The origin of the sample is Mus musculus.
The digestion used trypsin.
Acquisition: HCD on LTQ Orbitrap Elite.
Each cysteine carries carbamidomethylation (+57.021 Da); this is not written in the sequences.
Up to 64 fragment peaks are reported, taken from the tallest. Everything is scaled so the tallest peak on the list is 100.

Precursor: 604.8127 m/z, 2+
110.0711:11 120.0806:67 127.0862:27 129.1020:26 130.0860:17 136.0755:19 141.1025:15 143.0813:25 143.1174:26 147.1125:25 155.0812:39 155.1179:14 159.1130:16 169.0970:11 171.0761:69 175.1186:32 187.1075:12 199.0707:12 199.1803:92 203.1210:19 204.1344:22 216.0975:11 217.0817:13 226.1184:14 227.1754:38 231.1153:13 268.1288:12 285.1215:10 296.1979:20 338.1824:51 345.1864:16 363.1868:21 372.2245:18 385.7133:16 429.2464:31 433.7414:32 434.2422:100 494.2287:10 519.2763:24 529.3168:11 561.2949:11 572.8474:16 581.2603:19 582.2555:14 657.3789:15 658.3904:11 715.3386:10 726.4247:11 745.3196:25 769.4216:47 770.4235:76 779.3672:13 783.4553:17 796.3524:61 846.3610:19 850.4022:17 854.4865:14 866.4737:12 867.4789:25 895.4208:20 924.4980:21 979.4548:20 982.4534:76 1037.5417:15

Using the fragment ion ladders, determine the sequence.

The precursor ion (m/z 604.8127, charge 2+) has a neutral mass of 1207.611 Da.

Start at 19.018 (water plus a proton) and follow the y series from the C-terminus:
y1 147.1125: +128.0947 = K
y3 363.1868: +216.0743 = a gap (could be D + T, or E + S, in either order)
y4 494.2287: +131.0419 = M
y5 581.2603: +87.0316 = S
y7 796.3524: +215.0921 = a gap (could be N + T, or Q + S, in either order)
y8 895.4208: +99.0684 = V
y9 982.4534: +87.0326 = S
The gap from the last y ion to the whole peptide (MH+) is 226.16, which corresponds to possibly L/I + L/I

What the steps support is <gap 226.16>SV<gap 215.0921>SM<gap 216.0743>K; they leave the rest open.

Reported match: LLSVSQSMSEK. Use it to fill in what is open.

LL accounts for the 226.16 gap (calc. 226.168).
SQ accounts for the 215.0921 gap (calc. 215.091).
SE accounts for the 216.0743 gap (calc. 216.075).
Peptide mass: 1207.612 Da (calculated).

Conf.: 0.99
Peaks accounted for: [(199.1803, "a2"), (982.4534, "y9"), (796.3524, "y7"), (227.1754, "b2"), (129.1020, "y1-H2O"), (147.1125, "y1"), (363.1868, "y3"), (296.1979, "b3-H2O"), (895.4208, "y8"), (581.2603, "y5"), (130.0860, "y1-NH3"), (494.2287, "y4")]